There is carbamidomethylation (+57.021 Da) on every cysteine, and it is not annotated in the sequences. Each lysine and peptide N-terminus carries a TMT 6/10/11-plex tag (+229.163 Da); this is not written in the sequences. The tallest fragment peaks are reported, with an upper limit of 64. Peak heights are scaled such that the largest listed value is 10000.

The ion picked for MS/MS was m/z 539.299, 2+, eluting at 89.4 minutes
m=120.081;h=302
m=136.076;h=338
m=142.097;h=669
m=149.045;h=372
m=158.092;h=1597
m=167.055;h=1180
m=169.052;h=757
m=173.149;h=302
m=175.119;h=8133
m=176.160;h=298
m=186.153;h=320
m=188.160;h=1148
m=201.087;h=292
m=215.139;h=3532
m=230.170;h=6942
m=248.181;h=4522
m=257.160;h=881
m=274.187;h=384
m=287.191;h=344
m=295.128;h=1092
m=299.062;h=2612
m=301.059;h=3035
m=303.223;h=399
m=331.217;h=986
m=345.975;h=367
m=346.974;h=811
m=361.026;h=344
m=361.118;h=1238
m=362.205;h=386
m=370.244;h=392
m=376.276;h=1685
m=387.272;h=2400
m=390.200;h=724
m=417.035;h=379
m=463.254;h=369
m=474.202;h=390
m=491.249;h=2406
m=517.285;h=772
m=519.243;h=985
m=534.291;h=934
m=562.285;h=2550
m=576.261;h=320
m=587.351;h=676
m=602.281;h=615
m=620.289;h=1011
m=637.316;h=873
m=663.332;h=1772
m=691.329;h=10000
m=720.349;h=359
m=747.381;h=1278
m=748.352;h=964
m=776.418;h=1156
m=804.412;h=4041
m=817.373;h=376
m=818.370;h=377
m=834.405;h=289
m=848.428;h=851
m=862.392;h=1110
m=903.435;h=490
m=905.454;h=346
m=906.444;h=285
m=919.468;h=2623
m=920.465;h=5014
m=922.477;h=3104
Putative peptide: TCAELVR
Estimated confidence: confident
Other candidates: none
Modifications: only the fixed ones; Chemical formula: C42[13C]4H81N12[15N]O14S; Calculated monoisotopic mass: 1076.5851 Da; Protein match: Deaminated glutathione amidase (NIT1, Q86X76); Residues: 66-72; Organism: Homo sapiens; Precursor neutral mass: 1076.583 Da
Identified fragments:
  691.329 b4
  175.119 y1
  230.170 cleaved tag
  804.412 b5
  562.285 b3
  491.249 b2
  387.272 y3
  663.332 a4
  158.092 y1-NH3
  747.381 y6
  361.118 internal-CAE
  776.418 a5
  331.217 b1
  534.291 a3
  257.160 y2-NH3
  587.351 y5
  303.223 a1
  370.244 y3-NH3
  474.202 internal-CAEL
  274.187 y2
  463.254 a2

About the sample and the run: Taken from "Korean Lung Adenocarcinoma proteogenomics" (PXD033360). Sample from Homo sapiens. The sample: material: lung tissue; clinical group: never-smoker lung adenocarcinoma without EGFR or ALK alteration; extract: tryptic peptides, high-pH reversed-phase fraction, global proteome; fraction: 5. Proteolysis was carried out with trypsin. Acquisition details: instrument Q Exactive, fragmentation HCD.